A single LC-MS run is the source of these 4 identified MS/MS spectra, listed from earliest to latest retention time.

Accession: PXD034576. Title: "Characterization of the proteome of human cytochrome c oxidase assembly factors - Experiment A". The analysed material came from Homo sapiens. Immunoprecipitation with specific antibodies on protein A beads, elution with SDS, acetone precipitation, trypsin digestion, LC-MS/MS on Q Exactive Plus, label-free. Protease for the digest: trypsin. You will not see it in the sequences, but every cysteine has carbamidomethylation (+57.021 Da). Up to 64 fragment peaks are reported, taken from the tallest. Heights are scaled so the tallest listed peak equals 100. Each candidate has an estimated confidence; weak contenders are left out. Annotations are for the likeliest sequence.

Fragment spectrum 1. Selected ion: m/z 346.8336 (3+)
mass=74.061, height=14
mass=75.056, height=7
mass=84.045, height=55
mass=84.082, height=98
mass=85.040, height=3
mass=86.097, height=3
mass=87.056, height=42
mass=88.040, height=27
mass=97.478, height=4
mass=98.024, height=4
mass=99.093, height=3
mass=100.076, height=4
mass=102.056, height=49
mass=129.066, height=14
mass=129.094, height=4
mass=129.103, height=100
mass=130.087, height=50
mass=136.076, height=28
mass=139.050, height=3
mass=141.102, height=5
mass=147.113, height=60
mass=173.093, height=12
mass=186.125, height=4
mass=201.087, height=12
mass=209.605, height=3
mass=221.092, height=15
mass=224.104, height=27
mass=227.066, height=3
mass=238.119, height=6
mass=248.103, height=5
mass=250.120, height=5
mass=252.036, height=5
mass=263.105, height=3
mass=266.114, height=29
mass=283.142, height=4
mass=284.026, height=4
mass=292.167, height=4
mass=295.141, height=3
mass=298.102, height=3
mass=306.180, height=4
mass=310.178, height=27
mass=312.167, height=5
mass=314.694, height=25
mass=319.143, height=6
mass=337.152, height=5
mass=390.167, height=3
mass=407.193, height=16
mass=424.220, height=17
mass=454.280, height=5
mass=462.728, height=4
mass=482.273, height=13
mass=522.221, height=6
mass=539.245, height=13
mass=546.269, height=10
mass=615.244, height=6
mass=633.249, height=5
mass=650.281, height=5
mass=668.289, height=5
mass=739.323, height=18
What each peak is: {"147.113": "y(1) +K", "74.061": "y(1)²⁺", "310.178": "y(2) +Y", "424.220": "y(3) +N", "539.245": "y(4) +D", "668.289": "y(5) +E", "739.323": "y(6) +A", "462.728": "y(8)²⁺ +GK", "129.103": "y(1)-H2O", "130.087": "y(1)-NH3", "292.167": "y(2)-H2O", "407.193": "y(3)-NH3", "522.221": "y(4)-NH3", "650.281": "y(5)-H2O", "283.142": "b(3)-NH3", "87.056": "a(1)", "84.045": "imm(E-H2O)", "84.082": "imm(K-NH3)", "88.040": "imm(D)", "102.056": "imm(E)", "136.076": "imm(Y)"}
What it could be:
#1 NGKAEDNYK (near certain, 99%)
Matched intensity: 69%
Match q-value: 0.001
Order not fixed by the main ion series: G2-K3

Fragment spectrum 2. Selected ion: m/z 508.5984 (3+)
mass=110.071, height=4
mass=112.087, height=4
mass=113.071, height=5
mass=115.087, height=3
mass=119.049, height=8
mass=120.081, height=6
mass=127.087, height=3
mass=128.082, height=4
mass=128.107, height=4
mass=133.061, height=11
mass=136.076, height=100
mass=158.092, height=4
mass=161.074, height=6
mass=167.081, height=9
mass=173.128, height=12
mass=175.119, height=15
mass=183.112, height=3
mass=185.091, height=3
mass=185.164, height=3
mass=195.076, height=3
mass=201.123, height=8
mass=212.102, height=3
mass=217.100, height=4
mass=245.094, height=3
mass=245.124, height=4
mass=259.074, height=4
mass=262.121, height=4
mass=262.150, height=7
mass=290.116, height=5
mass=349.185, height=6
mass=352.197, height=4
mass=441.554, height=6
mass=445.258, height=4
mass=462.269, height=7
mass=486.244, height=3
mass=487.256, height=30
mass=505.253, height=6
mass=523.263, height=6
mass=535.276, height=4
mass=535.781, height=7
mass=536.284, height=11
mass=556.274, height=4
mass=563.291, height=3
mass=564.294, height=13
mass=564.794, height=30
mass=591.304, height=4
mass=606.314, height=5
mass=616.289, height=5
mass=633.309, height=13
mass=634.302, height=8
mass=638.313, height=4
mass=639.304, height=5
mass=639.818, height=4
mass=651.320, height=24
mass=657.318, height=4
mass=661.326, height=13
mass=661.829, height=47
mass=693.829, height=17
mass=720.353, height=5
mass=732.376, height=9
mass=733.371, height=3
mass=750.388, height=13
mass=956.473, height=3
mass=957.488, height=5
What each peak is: {"175.119": "y(1) +R", "523.263": "y(4) +SFN", "651.320": "y(5) +Q", "750.388": "y(6) +V", "201.123": "b(2) +VT", "487.256": "b(5) +QGT", "158.092": "y(1)-NH3", "505.253": "y(4)-H2O", "633.309": "y(5)-H2O", "732.376": "y(6)-H2O", "733.371": "y(6)-NH3", "183.112": "b(2)-H2O", "657.318": "b(7)-H2O", "173.128": "a(2)", "112.087": "imm(R-NH3)", "120.081": "imm(F)"}
What it could be:
#1 VTQGTTSVVQSFNR (very likely, 90%)
Matched intensity: 27%
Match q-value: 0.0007
Order not fixed by the main ion series: V1-T2, Q3-T5, T6-V8, S11-N13

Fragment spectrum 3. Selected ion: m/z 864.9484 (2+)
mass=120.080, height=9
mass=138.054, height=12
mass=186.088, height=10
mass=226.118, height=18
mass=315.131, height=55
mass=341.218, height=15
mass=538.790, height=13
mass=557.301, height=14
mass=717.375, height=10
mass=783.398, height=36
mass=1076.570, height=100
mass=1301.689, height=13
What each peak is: {"557.301": "y(6)", "783.398": "y(8) +PE", "1076.570": "y(11) +PPV", "538.790": "y(11)²⁺", "1301.689": "y(13) +PQ", "186.088": "b(2) +AN", "315.131": "b(3) +E", "226.118": "int PQ"}
What it could be:
#1 ANELPQPPVPEPANAGK (very likely, 90%)
Matched intensity: 85%
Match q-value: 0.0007
Protein's organism: Homo sapiens
Order not fixed by the main ion series: A1-N2, P5-Q6, P7-V9, P10-E11, P12-K17

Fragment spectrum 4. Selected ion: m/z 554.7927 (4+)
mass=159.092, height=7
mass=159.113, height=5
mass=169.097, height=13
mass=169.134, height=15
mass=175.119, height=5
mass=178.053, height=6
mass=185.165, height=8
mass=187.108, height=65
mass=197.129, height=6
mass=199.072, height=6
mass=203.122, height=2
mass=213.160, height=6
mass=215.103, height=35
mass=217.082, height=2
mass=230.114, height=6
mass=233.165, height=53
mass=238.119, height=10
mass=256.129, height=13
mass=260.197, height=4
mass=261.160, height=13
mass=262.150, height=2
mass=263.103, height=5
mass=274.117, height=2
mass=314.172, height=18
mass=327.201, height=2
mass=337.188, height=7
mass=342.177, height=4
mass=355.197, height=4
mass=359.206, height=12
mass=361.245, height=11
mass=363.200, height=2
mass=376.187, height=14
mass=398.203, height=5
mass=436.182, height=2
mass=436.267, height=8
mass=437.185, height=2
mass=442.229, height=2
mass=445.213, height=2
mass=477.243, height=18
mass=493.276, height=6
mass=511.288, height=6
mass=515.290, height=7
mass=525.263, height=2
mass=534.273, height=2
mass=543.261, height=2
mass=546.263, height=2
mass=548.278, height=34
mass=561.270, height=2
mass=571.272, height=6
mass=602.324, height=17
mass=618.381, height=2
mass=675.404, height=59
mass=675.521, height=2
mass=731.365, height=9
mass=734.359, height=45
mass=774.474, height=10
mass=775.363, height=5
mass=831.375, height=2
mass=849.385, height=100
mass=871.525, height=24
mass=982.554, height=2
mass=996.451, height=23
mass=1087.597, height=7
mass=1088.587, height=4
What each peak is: {"260.197": "y(2) +IK", "361.245": "y(3) +T", "618.381": "y(6) +GTV", "675.404": "y(7) +G", "774.474": "y(8) +V", "871.525": "y(9) +P", "436.267": "y(9)²⁺", "1087.597": "y(11) +SE", "215.103": "b(2) +DV", "314.172": "b(3) +V", "445.213": "b(4) +M", "546.263": "b(5) +T", "775.363": "b(7) +QT", "982.554": "y(10)-H2O", "187.108": "a(2)", "238.119": "int PAS-H2O", "256.129": "int PAS", "355.197": "int PASV", "398.203": "int QTPA", "442.229": "int PASVS", "511.288": "int PVGGTV", "571.272": "int PASVSE"}
What it could be:
#1 DVVMTQTPASVSEPVGGTVTIK (near certain, 99%)
Matched intensity: 38%
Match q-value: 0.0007
Order not fixed by the main ion series: D1-V2, Q6-T7, P8-V11, S12-E13, G17-V19, I21-K22